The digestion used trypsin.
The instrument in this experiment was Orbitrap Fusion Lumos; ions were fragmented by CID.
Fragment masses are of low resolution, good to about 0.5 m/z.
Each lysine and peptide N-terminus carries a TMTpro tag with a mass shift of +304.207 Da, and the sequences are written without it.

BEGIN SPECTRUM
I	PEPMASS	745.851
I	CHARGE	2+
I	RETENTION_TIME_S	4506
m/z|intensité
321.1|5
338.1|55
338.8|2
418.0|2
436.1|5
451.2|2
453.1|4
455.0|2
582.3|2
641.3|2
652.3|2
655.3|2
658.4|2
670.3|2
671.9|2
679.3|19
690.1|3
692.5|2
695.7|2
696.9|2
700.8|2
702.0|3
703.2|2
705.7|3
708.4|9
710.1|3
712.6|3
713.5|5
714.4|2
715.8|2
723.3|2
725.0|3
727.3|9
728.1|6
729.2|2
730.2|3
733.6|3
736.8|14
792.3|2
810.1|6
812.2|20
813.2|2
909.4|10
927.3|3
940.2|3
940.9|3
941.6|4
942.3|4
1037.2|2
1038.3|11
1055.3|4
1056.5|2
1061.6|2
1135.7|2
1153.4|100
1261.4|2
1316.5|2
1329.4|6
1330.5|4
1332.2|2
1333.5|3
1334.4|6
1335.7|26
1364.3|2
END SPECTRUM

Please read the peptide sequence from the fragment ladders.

A precursor at m/z 745.851 with charge 2+ means a neutral mass of 1489.687 Da.

y series, read from the C-terminus, starting from water plus a proton (19.018):
y2 338.1: +319.1 = a gap that could be R + Y
y3 453.1: +115.0 = D
y 812.2: +359.1 = a stretch of undetermined residues
y 927.3: +115.1 = D
y 1055.3: +128.0 = Q
From the last y ion to the intact peptide (MH+): 435.4 = M with the terminal +304.21

b ions: N-terminus first, starting mass one proton (1.007):
b 679.3: +678.3 = a stretch of undetermined residues
b 909.4: +230.1 = a gap that could be D + D, or E + T, or M + V
b 1153.4: +244.0 = a gap that could be D + E, or F + P, or L/I + M, or M(+15.99) + P
b 1316.5: +163.1 = Y
Last b -> MH+ - H2O (whole peptide): 156.2 = R

Given the precursor mass, the b ion at 909.4 and the y ion at 453.1 break bonds that are 129.2 apart: E

So far the sequence reads MQD[230.1 Da]EDYR, with masses in place of the unread parts.

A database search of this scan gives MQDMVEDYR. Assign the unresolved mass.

- MV: calculated 230.109, observed 230.1
The peptide's calculated mass is 1489.687 Da.

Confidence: confident
Ion assignments: {"338.1": "y2", "453.1": "y3", "812.2": "y6", "927.3": "y7", "1055.3": "y8", "679.3": "b3", "909.4": "b5", "1153.4": "b7", "1316.5": "b8", "321.1": "y2-NH3", "792.3": "b4-H2O", "1038.3": "y8-NH3 or b6", "736.8": "p-H2O 2+", "813.2": "y6 13C", "1056.5": "y8 13C"}